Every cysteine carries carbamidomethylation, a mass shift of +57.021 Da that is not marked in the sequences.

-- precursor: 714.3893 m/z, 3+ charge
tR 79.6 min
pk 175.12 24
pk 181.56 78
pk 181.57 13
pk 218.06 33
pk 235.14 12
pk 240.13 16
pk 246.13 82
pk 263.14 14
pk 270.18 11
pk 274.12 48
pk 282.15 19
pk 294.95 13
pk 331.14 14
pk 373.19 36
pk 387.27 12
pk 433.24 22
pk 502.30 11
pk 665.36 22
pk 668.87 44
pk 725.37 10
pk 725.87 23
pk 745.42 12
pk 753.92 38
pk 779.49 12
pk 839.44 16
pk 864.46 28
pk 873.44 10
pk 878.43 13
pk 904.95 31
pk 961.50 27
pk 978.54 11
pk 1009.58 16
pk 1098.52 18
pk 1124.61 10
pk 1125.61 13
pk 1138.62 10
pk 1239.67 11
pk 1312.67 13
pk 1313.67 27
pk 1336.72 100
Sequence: CLVYVK[+42.0106]PTEETLQHLLR (confidence 99%)
Error: +5.1 ppm; Share of listed intensity explained: 49%; Bond coverage: 9 of 16; Protein: Vacuolar protein sorting-associated protein 45 (VPS45, P38932); Position in protein: 78-94; Taxon: Saccharomyces cerevisiae; Measured neutral mass: 2140.146 Da
Fragment annotation:
y1: 175.12
y6: 779.49
y8: 1009.58
y9: 1138.62
y10: 1239.67
y11: 1336.72
y11(2+): 668.87
y12(2+): 753.92
b2: 274.12
b3: 373.19
a2: 246.13
internal VY-CO: 235.14
internal VY: 263.14
internal VK[+42.0106]: 270.18
internal YVK[+42.0106]: 433.24

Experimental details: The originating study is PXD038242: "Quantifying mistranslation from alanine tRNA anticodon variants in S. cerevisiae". The sample originates from Saccharomyces cerevisiae. Experimental condition: material: cells; medium: medium lacking leucine and uracil. The protease used was trypsin. These are HCD spectra acquired on Orbitrap Eclipse.